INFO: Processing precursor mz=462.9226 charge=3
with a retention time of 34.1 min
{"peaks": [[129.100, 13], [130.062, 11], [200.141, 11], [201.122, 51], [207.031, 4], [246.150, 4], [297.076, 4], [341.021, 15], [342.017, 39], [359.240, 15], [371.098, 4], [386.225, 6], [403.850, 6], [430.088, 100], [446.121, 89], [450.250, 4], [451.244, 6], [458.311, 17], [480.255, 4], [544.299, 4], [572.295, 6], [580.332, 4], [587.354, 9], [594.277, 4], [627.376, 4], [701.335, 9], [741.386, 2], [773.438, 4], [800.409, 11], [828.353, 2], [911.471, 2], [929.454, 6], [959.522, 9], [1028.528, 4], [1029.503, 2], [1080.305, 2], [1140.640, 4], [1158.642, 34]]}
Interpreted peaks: a2 = 201.122; y3 = 359.240; y4 = 458.311; y7²⁺ = 480.255; y8²⁺ = 544.299; int AKWW = 572.295; y5 = 587.354; y6 = 773.438; b6 = 800.409; b7 = 929.454; y7 = 959.522; b8 = 1028.528; y9-H2O = 1140.640; y9 = 1158.642
Top hit: DLAKWWEVIAR (0.99)
PTMs: none; Elemental formula: C66H99N17O16; Calculated monoisotopic mass: 1385.7456 Da; Matched intensity: 34%; Backbone bonds with an ion: 7 of 10; Residues the ladder does not order: D1-L2, I9-R11

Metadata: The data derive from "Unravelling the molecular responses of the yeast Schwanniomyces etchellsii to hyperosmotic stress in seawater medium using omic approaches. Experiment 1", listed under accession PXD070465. Conditions of this sample: organism: Schwanniomyces etchellsii; strain: CECT 11406; material: yeast cells. The protein sample was treated with trypsin for digestion. The peptides were measured on TripleTOF 6600+.